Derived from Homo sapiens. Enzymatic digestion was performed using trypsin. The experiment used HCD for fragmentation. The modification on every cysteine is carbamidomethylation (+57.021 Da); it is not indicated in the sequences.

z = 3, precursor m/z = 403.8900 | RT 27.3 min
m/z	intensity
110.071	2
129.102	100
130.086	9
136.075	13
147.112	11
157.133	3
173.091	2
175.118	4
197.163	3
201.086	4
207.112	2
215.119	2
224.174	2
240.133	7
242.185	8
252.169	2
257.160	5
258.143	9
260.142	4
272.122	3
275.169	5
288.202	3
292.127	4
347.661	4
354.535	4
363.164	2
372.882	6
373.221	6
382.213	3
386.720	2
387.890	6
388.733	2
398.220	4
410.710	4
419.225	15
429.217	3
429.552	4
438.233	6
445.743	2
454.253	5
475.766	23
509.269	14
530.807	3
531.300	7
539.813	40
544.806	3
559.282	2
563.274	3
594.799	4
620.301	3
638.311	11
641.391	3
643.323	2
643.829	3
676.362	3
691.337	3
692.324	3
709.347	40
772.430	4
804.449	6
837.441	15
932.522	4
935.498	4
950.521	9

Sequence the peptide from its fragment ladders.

Precursor (3+) at m/z 403.8900: neutral mass 1208.648 Da.

y series | from C-terminus | start H2O + H+ (19.018):
y1 147.112: +128.094 = K
y2 275.169: +128.057 = Q
y3 438.233: +163.064 = Y
y4 509.269: +71.036 = A
y5 638.311: +129.042 = E
y6 709.347: +71.036 = A
y7 837.441: +128.094 = K
y8 950.521: +113.080 = L/I
From the final y ion to the whole peptide (MH+): 259.13 = a gap consistent with K + M

Reading the b ions from the N-terminus, with a proton (1.007) as the start:
b2 260.142: +259.135 = a gap consistent with K + M
b3 373.221: +113.079 = L/I
b ion 772.430: +399.209 = an unassigned stretch
b ion 935.498: +163.068 = Y
Going from the last b ion to the whole peptide (MH+ minus water): 256.15 = a gap consistent with K + Q

That gives <259.135>LKAEAYQK; these steps do not settle the rest. Read L as L or I.

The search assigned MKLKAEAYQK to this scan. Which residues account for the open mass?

- MK: calculated 259.135, observed 259.135
Its calculated mass is 1208.659 Da, and the precursor gives 1208.648.

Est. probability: 0.99
Peak annotations: y1-H2O 129.102, y1-NH3 130.086, imm(Y) 136.075, y1 147.112, int(AE-CO) 173.091, int(AE) 201.086, int(KL) 242.185, y2-H2O 257.160, y2-NH3 258.143, b2 260.142, int(AEA) 272.122, y2 275.169, int(YQ) 292.127, int(AYQ) 363.164, b3 373.221, b7 2+ 386.720, y7-NH3 2+ 410.710, y7 2+ 419.225, y3 438.233, y8 2+ 475.766, y4 509.269, y9-H2O 2+ 530.807, y9-NH3 2+ 531.300, y9 2+ 539.813, y5-H2O 620.301, y5 638.311, y6-H2O 691.337, y6-NH3 692.324, y6 709.347, b7 772.430, y7 837.441, y8-H2O 932.522, b8 935.498, y8 950.521